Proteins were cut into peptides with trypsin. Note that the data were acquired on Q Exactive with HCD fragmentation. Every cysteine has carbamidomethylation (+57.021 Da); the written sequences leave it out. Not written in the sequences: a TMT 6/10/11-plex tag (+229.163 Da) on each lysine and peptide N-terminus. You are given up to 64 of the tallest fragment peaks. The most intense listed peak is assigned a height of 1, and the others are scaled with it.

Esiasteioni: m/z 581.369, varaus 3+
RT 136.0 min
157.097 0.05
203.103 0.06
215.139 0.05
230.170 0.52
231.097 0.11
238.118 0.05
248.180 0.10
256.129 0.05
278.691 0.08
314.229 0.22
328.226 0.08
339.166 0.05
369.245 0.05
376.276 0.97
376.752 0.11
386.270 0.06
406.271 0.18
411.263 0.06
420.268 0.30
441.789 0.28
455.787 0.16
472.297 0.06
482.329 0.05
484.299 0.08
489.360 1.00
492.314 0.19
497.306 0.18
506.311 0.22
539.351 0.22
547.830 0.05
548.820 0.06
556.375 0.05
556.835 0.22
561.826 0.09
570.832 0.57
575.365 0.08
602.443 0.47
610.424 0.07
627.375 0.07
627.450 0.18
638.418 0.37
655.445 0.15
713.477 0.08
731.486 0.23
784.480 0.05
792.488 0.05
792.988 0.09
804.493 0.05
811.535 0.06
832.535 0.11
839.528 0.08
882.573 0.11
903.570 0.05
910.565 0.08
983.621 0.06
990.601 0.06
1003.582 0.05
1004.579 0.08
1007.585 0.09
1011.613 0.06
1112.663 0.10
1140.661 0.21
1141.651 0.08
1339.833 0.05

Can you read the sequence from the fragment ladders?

Given a precursor m/z of 581.369 and a charge of 3+, the neutral mass equals 1741.085 Da.

Reading the y ions from the C-terminus, with water plus a proton (19.018) as the start:
y1 376.276: +357.258 = K(+229.16)
y2 489.360: +113.084 = L/I
y3 602.443: +113.083 = L/I
y4 731.486: +129.043 = E
y5 832.535: +101.049 = T
y6 903.570: +71.035 = A
y7 990.601: +87.031 = S
Gap between the last y ion and the whole peptide (MH+): 751.49 = residues left unassigned

Starting from a proton (1.007), the b series reads from the N-terminus:
b1 386.270: +385.263 = R with the terminal +229.16
b3 556.375: +170.105 = perhaps A + V, or G + L/I (order unknown)
b4 655.445: +99.070 = V
b6 839.528: +184.083 = perhaps P + S (order unknown)
b7 910.565: +71.037 = A
b8 1011.613: +101.048 = T
b9 1140.661: +129.048 = E
What remains between the final b ion and the whole peptide (MH+, less water)? 583.42 = residues left unassigned

Across the two ladders, b 655.445 to the complement of y 990.601: 97.05 = P

Result: R[gap 170.105]VPSATELLK, incomplete where a mass is shown. Read L as L or I.

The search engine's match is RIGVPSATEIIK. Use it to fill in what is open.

The gap of 170.105 is IG, calculated 170.106.
The whole peptide comes to 1741.087 Da, against 1741.085 measured.

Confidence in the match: very strong
Ion assignments: 376.276 = y1 | 489.360 = y2 | 602.443 = y3 | 731.486 = y4 | 832.535 = y5 | 903.570 = y6 | 990.601 = y7 | 386.270 = b1 | 556.375 = b3 | 278.691 = b3(2+) | 655.445 = b4 | 328.226 = b4(2+) | 376.752 = b5(2+) | 839.528 = b6 | 420.268 = b6(2+) | 910.565 = b7 | 455.787 = b7(2+) | 1011.613 = b8 | 506.311 = b8(2+) | 1140.661 = b9 | 570.832 = b9(2+) | 627.375 = b10(2+) | 713.477 = y4-18 | 482.329 = b2-17 | 539.351 = b3-17 | 638.418 = b4-17 | 411.263 = b6-18(2+) | 497.306 = b8-18(2+) | 561.826 = b9-18(2+) | 627.450 = a4 | 811.535 = a6 | 882.573 = a7 | 983.621 = a8 | 1112.663 = a9 | 575.365 = parent-18(3+) | 157.097 = int(GV) | 203.103 = int(TE-28) | 231.097 = int(TE) | 238.118 = int(PSA-18) | 256.129 = int(PSA) | 230.170 = whole tag